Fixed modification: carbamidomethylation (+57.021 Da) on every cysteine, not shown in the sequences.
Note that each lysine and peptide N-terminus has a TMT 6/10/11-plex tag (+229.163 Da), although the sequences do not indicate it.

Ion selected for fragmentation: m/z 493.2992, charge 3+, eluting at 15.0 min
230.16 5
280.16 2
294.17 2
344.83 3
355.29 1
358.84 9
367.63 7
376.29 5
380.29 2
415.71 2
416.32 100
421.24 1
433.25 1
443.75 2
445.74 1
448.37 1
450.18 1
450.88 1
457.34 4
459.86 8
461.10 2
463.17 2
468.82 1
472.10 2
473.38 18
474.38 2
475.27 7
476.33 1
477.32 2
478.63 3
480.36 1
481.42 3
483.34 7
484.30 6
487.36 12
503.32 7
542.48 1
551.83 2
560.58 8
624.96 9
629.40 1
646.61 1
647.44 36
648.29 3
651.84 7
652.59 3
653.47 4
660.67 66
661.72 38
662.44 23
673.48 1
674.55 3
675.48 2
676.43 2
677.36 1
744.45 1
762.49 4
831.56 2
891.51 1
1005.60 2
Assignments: 376.29 is y1 +K, 473.38 is y2 +P, 647.44 is y4 +SS, 762.49 is y5 +D, 891.51 is y6 +E, 358.84 is b2++ +KE, 831.56 is b3 +D, 416.32 is b3++, 459.86 is b4++ +S, 503.32 is b5++ +S, 487.36 is precursor-H2O+++, 474.38 is y2 isotope, 648.29 is y4 isotope
Ranked matches:
- KEDSSPK 99%
Molecular formula: C56[13C]12H115N12[15N]3O20; Theoretical neutral mass: 1476.8756 Da; Mass error: +0.1 ppm; Matched intensity: 45%; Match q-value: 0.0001; Source protein: Adipocyte enhancer-binding protein 1 (AEBP1, Q8IUX7); Species: Homo sapiens; Neutral mass: 1476.876 Da

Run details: Sampled organism(s): Homo sapiens. Recorded for this sample: run type: fraction series; strain: Jurkat; material: cells; health: T-cell acute lymphoblastic leukemia cell line; time: 4 hours; tmt channels: vehicle (DMSO) x3, ALV1 1 µM, ALV2 1 µM; fraction: 14. The peptides come from proteins digested with trypsin. Mass spectrometer Orbitrap Fusion Lumos, fragmentation CID. MS2 resolution: low (0.5 m/z tolerance).